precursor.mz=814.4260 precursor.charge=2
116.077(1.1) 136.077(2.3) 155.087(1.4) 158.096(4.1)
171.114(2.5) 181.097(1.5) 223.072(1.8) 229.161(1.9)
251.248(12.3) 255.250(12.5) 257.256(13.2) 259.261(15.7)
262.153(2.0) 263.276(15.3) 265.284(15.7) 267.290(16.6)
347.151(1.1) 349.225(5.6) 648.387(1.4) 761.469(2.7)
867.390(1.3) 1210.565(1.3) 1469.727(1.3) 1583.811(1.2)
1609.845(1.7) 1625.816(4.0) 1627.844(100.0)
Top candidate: [+304.2071]-LETLPTEYDSR
Probability correct: 0.80
Assignments:
116.077(1.1)(none) 136.077(2.3)(immonium Y) 155.087(1.4)(none) 158.096(4.1)(y1-NH3)
171.114(2.5)(none) 181.097(1.5)(none) 223.072(1.8)(none) 229.161(1.9)(none)
251.248(12.3)(none) 255.250(12.5)(none) 257.256(13.2)(none) 259.261(15.7)(none)
262.153(2.0)(y2) 263.276(15.3)(none) 265.284(15.7)(none) 267.290(16.6)(none)
347.151(1.1)(none) 349.225(5.6)(none) 648.387(1.4)(b3) 761.469(2.7)(b4)
867.390(1.3)(y7) 1210.565(1.3)(y10) 1469.727(1.3)(none) 1583.811(1.2)(none)
1609.845(1.7)(none) 1625.816(4.0)(none) 1627.844(100.0)(none)

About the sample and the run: The biological source of the sample is Cricetulus griseus. Sample conditions: run type: fraction series; strain: CHO-K1 GS; material: cells; extract: tryptic peptides, high pH reversed-phase fraction; fraction: fraction 2. Protease for the digest: trypsin. Acquisition instrument: timsTOF Pro.